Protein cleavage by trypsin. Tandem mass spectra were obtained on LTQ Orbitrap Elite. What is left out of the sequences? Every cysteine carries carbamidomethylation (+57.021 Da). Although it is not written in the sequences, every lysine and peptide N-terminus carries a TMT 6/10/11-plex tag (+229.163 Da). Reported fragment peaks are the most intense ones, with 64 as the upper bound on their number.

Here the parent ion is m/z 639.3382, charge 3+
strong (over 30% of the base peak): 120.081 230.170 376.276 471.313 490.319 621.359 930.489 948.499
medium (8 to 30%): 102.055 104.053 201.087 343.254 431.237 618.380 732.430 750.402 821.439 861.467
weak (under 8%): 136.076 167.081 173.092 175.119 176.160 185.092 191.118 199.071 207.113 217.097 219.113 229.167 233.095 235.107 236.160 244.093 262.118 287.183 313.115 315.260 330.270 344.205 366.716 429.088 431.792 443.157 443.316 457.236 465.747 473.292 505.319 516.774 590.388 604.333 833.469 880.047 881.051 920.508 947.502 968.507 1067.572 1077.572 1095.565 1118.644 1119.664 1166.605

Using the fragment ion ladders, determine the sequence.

The precursor has m/z 639.3382 and charge 3+, which gives a neutral mass of 1914.993 Da.

The y ladder begins at 19.018 (water plus a proton) and is read from the C-terminus:
y1 376.276: +357.258 = K(+229.16)
y2 490.319: +114.043 = N
y3 621.359: +131.040 = M
y4 750.402: +129.043 = E
y5 821.439: +71.037 = A
y6 968.507: +147.068 = F
MH+ minus the last y ion: 947.49 = a gap of unknown composition

b series from the N-terminal end, starting value H+ (1.007):
b1 343.254: +342.247 = L/I with the terminal +229.16
b2 471.313: +128.059 = Q
b3 618.380: +147.067 = F
b4 732.430: +114.050 = N
b5 861.467: +129.037 = E
b6 948.499: +87.032 = S
b7 1095.565: +147.066 = F
b8 1166.605: +71.040 = A

The peptide assignment is IQFNESFAEMNK, for which the calculated mass is 1914.992 Da. The masses do not tell L from I, so that choice is not read from the ladders.

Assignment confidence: 0.99
Explained peaks:
m/z 102.06: imm(E)
m/z 104.05: imm(M)
m/z 120.08: imm(F)
m/z 173.09: int. AE-CO
m/z 191.12: int. FA-CO
m/z 201.09: int. AE
m/z 207.11: int. SF-CO
m/z 217.10: int. SF-H2O
m/z 219.11: int. FA
m/z 230.17: whole tag
m/z 235.11: int. SF
m/z 244.09: int. NE
m/z 262.12: int. FN
m/z 315.26: a1
m/z 343.25: b1
m/z 376.28: y1
m/z 443.32: a2
m/z 471.31: b2
m/z 473.29: y2-NH3
m/z 490.32: y2
m/z 590.39: a3
m/z 604.33: y3-NH3
m/z 618.38: b3
m/z 621.36: y3
m/z 732.43: b4
m/z 750.40: y4
m/z 821.44: y5
m/z 833.47: a5
m/z 861.47: b5
m/z 920.51: a6
m/z 930.49: b6-H2O
m/z 948.50: b6
m/z 968.51: y6
m/z 1067.57: a7
m/z 1095.57: b7
m/z 1166.61: b8